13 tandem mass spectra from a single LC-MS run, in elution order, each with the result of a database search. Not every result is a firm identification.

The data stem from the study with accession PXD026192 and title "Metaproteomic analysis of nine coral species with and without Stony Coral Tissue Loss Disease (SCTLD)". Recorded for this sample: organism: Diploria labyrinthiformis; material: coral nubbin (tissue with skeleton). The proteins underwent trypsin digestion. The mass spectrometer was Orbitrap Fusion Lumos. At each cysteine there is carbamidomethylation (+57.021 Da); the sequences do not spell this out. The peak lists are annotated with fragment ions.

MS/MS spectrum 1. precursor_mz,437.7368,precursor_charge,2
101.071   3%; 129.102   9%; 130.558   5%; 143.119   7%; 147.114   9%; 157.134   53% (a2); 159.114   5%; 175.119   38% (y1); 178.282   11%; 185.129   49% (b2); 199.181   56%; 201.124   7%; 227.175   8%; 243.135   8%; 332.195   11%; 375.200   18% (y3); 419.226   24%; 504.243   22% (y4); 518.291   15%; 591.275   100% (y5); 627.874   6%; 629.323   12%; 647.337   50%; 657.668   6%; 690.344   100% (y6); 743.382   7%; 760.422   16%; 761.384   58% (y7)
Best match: LAVSEAER (prob. 0.95)
Formula: C36H63N11O14 | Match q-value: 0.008 | Observed mass: 873.459 Da | Residues whose order the peaks leave open: A6-E7

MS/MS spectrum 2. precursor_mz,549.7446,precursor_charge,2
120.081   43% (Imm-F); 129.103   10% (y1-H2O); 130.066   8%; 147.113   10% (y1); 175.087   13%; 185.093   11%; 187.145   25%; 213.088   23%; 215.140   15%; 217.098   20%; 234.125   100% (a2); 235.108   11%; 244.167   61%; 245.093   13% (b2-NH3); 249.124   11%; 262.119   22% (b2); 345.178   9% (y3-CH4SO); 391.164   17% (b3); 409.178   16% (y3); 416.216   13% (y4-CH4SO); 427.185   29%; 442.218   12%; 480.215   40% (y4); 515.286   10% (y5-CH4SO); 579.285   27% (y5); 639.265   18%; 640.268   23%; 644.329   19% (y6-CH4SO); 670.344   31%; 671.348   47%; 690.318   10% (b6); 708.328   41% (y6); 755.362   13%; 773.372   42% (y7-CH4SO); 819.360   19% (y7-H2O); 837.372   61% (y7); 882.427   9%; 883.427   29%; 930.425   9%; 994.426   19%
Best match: NFEEVAM(+15.99)DK (prob. 0.99)
Formula: C46H71N11O18S | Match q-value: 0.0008 | Observed mass: 1097.475 Da | Residues whose order the peaks leave open: N1-F2, M7-D8

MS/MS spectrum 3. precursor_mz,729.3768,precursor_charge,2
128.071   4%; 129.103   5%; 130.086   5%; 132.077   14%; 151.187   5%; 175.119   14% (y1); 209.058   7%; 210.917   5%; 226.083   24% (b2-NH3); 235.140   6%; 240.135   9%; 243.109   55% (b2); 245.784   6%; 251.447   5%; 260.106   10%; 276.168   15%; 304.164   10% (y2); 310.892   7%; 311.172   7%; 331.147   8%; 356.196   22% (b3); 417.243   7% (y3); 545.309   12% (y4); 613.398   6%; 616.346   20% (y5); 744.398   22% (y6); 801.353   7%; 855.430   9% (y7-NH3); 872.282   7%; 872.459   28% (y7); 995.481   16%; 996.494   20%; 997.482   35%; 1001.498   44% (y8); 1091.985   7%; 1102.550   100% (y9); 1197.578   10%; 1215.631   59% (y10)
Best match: NQLTEQQAQLER (prob. 0.99)
Formula: C59H100N20O23 | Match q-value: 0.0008 | Observed mass: 1456.739 Da | Residues whose order the peaks leave open: N1-Q2

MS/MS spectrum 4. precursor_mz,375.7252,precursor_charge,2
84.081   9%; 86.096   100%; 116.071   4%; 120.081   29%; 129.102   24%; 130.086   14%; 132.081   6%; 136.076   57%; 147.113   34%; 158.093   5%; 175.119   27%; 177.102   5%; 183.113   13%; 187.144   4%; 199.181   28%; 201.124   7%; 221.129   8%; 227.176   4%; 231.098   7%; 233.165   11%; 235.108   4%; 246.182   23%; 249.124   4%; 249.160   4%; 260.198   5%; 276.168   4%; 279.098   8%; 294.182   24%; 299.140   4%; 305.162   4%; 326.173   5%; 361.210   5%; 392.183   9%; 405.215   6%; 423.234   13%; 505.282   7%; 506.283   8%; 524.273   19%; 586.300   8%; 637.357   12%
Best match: not identified
Observed mass: 749.436 Da

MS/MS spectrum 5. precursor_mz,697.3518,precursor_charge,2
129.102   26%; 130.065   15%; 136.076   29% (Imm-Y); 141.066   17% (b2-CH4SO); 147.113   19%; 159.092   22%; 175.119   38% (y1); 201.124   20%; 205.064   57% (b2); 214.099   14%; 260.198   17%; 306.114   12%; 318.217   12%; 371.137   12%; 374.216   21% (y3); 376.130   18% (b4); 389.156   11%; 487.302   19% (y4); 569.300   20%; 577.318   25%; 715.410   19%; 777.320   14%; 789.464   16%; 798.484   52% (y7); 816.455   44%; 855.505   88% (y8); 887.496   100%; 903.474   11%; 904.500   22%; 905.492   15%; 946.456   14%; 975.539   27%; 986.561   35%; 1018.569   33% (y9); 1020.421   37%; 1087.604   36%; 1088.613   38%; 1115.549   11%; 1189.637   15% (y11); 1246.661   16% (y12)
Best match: M(+15.99)GGNYGPTILAQR (prob. 0.99)
Formula: C59H96N18O19S | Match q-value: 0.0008 | Observed mass: 1392.689 Da | Residues whose order the peaks leave open: G3-N4, P7-I9, A11-Q12
Further peaks fit a co-eluting peptide: M(+15.99)GTTVATNALLER (2+, m/z 696.86): b3 306.114, y6 715.410, y7 816.455, y8 887.496, y9 986.561

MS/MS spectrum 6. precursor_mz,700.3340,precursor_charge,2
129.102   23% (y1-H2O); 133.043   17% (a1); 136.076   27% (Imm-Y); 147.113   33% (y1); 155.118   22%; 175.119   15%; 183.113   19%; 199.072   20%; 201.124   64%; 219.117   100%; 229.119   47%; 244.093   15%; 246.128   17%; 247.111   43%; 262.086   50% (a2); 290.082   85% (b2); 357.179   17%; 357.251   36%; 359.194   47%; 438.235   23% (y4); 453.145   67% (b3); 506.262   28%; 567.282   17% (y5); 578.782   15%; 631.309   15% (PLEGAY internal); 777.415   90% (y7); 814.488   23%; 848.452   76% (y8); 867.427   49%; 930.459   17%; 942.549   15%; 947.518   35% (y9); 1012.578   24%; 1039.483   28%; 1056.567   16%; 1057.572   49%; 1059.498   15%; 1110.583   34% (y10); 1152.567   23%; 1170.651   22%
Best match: CEYVAPLEGAYK (prob. 0.99)
Formula: C63H94N14O20S | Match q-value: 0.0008 | Observed mass: 1398.653 Da | Residues whose order the peaks leave open: C1-E2, P6-L7, G9-Y11

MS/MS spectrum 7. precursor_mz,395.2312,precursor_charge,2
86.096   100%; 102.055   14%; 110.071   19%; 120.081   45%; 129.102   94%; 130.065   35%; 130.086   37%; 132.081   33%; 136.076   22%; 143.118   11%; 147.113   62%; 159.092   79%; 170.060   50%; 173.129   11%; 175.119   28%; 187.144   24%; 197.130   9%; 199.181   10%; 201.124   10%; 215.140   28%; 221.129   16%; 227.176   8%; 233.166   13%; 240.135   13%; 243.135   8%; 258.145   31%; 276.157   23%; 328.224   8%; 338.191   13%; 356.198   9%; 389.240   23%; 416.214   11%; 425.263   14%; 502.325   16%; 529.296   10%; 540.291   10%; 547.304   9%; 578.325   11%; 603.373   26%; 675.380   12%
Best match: no confident match
Observed mass: 788.448 Da

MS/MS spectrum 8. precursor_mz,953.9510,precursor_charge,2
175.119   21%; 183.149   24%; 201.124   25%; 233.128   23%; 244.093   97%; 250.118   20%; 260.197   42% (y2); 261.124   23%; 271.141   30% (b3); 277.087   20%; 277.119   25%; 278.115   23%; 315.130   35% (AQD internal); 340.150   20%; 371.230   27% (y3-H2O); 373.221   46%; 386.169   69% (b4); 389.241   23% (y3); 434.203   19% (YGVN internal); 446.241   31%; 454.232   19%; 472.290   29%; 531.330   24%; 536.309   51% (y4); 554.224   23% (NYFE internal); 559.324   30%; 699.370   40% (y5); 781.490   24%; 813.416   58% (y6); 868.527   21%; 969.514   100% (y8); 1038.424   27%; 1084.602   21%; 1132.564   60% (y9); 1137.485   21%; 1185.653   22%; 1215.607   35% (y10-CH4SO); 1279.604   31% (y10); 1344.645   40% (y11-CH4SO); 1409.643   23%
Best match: AAQDLEM(+15.99)YGVNYFEIK (prob. 0.99)
Formula: C86H127N19O28S | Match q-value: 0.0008 | Observed mass: 1905.887 Da | Residues whose order the peaks leave open: A1-Q3, L5-E6, G9-V10, I15-K16

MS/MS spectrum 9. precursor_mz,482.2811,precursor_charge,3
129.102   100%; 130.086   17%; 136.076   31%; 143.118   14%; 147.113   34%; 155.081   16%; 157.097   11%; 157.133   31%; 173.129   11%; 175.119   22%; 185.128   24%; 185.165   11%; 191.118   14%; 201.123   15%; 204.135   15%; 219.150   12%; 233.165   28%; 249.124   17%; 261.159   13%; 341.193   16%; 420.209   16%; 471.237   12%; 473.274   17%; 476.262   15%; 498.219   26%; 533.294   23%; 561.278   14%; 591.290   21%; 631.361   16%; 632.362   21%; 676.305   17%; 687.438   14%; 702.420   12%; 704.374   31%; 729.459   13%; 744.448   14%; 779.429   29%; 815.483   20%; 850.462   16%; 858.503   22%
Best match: unassigned
Observed mass: 1443.821 Da

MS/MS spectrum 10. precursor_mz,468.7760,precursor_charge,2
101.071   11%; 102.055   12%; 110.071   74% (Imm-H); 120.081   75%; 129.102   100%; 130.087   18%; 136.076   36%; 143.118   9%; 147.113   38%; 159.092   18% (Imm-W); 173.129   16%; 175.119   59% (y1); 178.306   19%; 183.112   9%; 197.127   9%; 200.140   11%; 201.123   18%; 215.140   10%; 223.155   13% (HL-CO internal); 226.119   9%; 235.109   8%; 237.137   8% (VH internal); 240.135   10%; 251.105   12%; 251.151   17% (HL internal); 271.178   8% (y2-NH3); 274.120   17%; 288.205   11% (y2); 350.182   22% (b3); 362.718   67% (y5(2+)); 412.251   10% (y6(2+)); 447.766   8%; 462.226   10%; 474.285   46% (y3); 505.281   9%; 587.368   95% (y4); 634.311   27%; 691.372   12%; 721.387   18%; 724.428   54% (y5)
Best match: (+42.01)-AVHLWLR (prob. 0.95)
Formula: C45H69N13O9 | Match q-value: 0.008 | Observed mass: 935.537 Da | Residues whose order the peaks leave open: none

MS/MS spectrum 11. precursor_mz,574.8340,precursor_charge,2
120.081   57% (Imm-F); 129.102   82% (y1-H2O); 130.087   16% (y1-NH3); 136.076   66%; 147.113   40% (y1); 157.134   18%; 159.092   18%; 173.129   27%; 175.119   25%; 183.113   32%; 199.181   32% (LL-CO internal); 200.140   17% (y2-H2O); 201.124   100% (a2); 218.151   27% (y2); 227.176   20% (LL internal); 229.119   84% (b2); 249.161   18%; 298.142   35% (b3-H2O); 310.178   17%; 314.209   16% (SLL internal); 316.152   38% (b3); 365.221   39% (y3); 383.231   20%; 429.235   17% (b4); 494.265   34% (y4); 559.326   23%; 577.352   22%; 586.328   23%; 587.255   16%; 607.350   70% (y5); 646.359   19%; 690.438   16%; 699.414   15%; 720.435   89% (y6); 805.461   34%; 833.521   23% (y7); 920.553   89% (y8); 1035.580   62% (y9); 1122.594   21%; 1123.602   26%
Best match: LDSLLLEFAK (prob. 0.99)
Formula: C54H89N11O16 | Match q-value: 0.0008 | Observed mass: 1147.653 Da | Residues whose order the peaks leave open: none

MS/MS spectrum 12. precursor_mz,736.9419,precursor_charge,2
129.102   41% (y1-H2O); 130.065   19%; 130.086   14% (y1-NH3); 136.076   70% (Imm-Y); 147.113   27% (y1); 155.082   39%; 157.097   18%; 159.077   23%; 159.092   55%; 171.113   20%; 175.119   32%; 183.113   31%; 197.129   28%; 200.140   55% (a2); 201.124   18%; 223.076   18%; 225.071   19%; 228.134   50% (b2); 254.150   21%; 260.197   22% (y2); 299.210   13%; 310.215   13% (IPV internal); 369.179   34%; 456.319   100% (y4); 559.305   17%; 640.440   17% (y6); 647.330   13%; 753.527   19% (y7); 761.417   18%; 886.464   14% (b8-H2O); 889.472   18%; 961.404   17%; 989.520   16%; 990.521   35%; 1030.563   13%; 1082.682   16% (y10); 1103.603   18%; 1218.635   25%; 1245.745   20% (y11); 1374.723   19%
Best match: QVYTDLLAIPVIK (prob. 0.99)
Formula: C70H117N15O19 | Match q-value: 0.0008 | Observed mass: 1471.869 Da | Residues whose order the peaks leave open: Q1-V2, T4-L6, A8-I9, P10-V11

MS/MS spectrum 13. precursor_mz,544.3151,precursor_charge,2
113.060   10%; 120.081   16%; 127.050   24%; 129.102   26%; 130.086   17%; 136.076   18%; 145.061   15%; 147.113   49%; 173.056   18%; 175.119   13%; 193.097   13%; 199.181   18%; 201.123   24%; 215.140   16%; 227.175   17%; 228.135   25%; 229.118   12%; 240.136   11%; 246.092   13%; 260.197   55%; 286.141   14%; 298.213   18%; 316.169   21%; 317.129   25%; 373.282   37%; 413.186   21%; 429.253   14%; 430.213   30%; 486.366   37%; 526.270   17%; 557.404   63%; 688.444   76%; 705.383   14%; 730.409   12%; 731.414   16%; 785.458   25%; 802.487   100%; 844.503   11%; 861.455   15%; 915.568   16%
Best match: none found
Observed mass: 1086.616 Da